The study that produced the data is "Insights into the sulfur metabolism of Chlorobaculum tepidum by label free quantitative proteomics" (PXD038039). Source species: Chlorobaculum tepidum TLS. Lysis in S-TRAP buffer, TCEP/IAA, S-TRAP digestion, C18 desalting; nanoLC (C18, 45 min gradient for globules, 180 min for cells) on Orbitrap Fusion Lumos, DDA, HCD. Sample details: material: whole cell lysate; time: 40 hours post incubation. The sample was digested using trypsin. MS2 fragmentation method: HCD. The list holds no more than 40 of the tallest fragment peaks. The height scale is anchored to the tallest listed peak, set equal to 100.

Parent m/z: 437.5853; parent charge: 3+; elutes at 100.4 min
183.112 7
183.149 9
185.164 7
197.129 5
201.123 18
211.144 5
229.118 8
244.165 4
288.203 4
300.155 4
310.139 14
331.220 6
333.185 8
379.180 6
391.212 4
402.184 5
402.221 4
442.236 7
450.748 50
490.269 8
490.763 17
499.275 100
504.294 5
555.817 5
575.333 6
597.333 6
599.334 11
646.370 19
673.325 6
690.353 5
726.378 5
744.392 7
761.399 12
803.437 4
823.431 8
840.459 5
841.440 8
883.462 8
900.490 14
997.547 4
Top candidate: ISIPPLTEERR (99%)
Modifications: none | Chemical formula: C57H99N17O18 | Precursor error: -1.0 ppm | Explained intensity: 69% | Protein's organism: Chlorobaculum tepidum | Observed mass: 1309.734 Da
Fragment assignments:
| m/z | ion |
|---|---|
| 331.220 | y2 |
| 690.353 | y5 |
| 803.437 | y6 |
| 402.221 | y6++ |
| 900.490 | y7 |
| 450.748 | y7++ |
| 997.547 | y8 |
| 499.275 | y8++ |
| 333.185 | y8+++ |
| 555.817 | y9++ |
| 599.334 | y10++ |
| 201.123 | b2 |
| 673.325 | y5-NH3 |
| 883.462 | y7-NH3 |
| 442.236 | y7-NH3++ |
| 490.269 | y8-H2O++ |
| 490.763 | y8-NH3++ |
| 183.112 | b2-H2O |
| 183.149 | internal IP-CO |
| 211.144 | internal IP |
| 726.378 | internal PLTEER |